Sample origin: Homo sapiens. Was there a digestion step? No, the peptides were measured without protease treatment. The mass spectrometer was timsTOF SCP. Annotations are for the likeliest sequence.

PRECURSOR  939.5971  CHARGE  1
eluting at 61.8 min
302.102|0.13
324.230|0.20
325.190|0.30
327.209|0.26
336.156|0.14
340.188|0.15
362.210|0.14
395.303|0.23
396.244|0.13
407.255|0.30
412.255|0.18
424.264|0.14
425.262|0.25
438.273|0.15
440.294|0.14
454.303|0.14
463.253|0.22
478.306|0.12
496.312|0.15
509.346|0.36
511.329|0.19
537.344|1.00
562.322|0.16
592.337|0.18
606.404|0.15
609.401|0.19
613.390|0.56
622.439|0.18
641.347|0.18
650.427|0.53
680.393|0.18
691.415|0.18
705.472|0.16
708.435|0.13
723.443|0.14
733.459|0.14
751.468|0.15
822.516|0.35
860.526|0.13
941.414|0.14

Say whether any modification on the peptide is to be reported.
None.

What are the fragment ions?
613.390: y6
327.209: b3
424.264: b4
537.344: b5
650.427: b6
751.468: b7
822.516: b8
733.459: b7-H2O
509.346: a5
622.439: a6
324.230: internal PLI
325.190: internal LNP
438.273: internal LNPL
496.312: internal PLITA

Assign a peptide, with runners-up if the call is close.
* VLNPLITAV (secure)

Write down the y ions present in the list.
y6.

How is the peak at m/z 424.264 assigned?
The peak at m/z 424.264 is b4: the first 4 residues (VLNP), charge 1+.